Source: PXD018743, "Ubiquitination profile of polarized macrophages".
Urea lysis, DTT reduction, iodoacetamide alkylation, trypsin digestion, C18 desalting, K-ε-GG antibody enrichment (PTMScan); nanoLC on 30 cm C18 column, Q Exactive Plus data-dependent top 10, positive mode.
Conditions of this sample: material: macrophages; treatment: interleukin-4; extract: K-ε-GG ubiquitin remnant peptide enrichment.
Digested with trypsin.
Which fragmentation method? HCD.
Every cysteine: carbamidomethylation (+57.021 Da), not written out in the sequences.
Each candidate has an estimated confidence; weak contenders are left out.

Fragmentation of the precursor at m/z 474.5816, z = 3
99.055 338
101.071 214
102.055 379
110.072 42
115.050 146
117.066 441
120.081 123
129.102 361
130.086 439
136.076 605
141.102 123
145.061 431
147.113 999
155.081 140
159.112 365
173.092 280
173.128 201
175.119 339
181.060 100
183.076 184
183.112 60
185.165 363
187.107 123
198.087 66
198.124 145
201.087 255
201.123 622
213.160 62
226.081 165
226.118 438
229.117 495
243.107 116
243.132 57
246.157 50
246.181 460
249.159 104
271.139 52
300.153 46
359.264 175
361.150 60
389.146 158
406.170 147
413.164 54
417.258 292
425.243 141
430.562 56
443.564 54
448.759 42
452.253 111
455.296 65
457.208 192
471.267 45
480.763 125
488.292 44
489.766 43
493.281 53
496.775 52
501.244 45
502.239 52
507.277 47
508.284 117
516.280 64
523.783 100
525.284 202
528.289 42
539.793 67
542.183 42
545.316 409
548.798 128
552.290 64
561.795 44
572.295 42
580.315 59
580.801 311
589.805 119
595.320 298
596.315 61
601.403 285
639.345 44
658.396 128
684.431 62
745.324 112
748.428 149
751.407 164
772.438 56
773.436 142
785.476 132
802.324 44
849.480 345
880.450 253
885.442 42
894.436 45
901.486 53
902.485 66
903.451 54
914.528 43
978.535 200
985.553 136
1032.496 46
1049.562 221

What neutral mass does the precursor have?
1420.723 Da, the result of (m/z minus 1.00728) times 3.

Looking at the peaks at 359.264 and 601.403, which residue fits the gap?
A difference of 242.139 is observed; it matches lysine (K) with a diglycine remnant of ubiquitin, residue mass 242.138.

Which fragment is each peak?
y1+ = 147.113 | y2+ = 246.181 | y3+ = 359.264 | y4+ = 601.403 | y5+ = 748.428 | y6+ = 849.480 | y6++ = 425.243 | y7+ = 978.535 | y7++ = 489.766 | y8+ = 1049.562 | y8++ = 525.284 | y9++ = 589.805 | y10++ = 639.345 | b2+ = 145.061 | y1-H2O+ = 129.102 | y1-NH3+ = 130.086 | y7-CH4SO+ = 914.528 | y7-H2O++ = 480.763 | y8-H2O++ = 516.280 | y9-H2O++ = 580.801 | b3-H2O+ = 226.118 | a2+ = 117.066 | internal VEA = 300.153 | internal K[+114.0429]LV = 455.296 | E immonium = 102.055

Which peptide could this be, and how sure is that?
GSVEAETM[+15.9949]K[+114.0429]LVK (prob. 0.99)

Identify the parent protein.
E3 ubiquitin-protein ligase RNF213 (Rnf213, E9Q555), residues 2400 to 2411.

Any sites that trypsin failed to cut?
None.

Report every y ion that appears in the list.
y1, y2, y3, y4, y5, y6, y7, y8, y9 and y10.

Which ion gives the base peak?
The annotation at m/z 147.113 is y1+, which stands for the last residue (K), charge 1+.